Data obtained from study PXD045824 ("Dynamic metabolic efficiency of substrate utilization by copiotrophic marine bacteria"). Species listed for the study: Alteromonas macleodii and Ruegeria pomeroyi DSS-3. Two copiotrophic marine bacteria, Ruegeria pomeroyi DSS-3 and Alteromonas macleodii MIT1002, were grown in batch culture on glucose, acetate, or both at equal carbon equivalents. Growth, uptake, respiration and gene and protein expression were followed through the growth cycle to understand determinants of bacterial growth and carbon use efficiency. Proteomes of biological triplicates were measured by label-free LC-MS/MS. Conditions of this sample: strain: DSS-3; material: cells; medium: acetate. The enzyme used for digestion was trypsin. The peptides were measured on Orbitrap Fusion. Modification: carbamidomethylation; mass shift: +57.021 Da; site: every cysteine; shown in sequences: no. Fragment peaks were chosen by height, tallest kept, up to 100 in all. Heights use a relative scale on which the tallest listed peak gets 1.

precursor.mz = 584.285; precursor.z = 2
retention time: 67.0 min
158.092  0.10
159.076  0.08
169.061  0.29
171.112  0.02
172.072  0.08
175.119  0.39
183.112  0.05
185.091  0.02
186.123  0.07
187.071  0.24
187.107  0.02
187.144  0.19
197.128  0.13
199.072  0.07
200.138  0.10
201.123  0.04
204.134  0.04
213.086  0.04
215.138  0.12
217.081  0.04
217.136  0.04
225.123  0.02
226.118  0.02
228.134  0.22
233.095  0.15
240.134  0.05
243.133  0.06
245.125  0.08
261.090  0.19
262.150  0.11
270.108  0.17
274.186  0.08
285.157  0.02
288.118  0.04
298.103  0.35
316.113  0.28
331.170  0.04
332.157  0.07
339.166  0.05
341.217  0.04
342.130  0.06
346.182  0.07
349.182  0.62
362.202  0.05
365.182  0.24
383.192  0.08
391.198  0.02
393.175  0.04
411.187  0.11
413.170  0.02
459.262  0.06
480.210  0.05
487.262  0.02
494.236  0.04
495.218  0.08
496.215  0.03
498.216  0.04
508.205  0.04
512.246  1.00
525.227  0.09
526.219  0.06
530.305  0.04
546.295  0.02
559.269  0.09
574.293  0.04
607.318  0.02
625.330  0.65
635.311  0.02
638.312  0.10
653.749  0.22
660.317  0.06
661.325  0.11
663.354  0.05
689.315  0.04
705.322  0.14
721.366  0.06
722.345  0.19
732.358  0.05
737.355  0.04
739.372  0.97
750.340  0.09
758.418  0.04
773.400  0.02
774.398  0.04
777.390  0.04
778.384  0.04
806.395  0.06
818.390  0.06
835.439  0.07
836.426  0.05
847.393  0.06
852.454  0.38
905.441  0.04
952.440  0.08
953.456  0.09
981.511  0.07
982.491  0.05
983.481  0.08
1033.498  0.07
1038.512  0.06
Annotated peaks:
158.092,y1-NH3
159.076,a2
169.061,b2-H2O
175.119,y1
187.071,b2
200.138,internal LN-CO
215.138,internal EL-CO
225.123,internal EL-H2O
228.134,internal LN
243.133,internal EL
245.125,y2-NH3
262.150,y2
288.118,a3
298.103,b3-H2O
316.113,b3
331.170,y3-H2O
332.157,y3-NH3
341.217,internal LNL
349.182,y3
391.198,internal NLY
411.187,b4-H2O
494.236,y4-H2O
495.218,y4-NH3
512.246,y4
525.227,b5-H2O
526.219,b5-NH3
607.318,y5-H2O
625.330,y5
638.312,b6-H2O
721.366,y6-H2O
722.345,y6-NH3
739.372,y6
852.454,y7
1038.512,y9
Top candidate: EGELNLYSSR
Confidence in the match: 99%
Mods: none
Formula: C49H78N14O19
Theoretical neutral mass: 1166.5568 Da
Share of listed intensity explained: 62%
Species: Ruegeria pomeroyi